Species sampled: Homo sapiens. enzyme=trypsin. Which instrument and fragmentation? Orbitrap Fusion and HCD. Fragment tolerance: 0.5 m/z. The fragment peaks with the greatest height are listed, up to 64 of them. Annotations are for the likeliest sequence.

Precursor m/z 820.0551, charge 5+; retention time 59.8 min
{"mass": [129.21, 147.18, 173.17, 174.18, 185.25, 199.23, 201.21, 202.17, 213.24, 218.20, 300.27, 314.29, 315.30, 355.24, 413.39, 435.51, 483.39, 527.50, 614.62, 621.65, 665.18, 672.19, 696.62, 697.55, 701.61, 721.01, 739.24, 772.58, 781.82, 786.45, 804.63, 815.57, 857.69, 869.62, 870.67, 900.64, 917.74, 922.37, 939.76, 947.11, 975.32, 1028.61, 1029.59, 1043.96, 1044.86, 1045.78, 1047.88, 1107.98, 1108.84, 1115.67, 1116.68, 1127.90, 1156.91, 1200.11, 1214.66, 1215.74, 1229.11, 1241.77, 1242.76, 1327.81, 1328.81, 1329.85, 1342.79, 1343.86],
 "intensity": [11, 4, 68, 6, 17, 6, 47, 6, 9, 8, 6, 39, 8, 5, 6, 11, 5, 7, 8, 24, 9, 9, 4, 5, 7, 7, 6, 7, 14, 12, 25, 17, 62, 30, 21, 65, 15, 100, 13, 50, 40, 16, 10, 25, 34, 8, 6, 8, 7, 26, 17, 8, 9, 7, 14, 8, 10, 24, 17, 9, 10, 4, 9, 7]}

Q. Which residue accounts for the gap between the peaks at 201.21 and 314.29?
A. Gap 113.08: leucine or isoleucine (L/I), residue mass 113.08.

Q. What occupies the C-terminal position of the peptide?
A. Lysine, i.e. K.

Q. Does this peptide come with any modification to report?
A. No modifications to list.

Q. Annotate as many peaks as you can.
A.
147.18,y1 +K
218.20,y2 +A
527.50,y5 +PLV
614.62,y6 +S
701.61,y7 +S
772.58,y8 +A
869.62,y9 +P
435.51,y9++
1241.77,y13
621.65,y13++
1342.79,y14 +T
672.19,y14++
696.62,y21+++
739.24,y22+++ +K
1229.11,y36+++
201.21,b2 +SI
314.29,b3 +L
129.21,y1-H2O
300.27,y3-NH3
483.39,b5-NH3
173.17,a2
870.67,y9 iso1
1242.76,y13 iso1
1343.86,y14 iso1

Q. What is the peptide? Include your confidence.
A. {"SILVSPTGPSRVAFDPEQKPLHGVLKTPTSSPASSPLVAK": "99%"}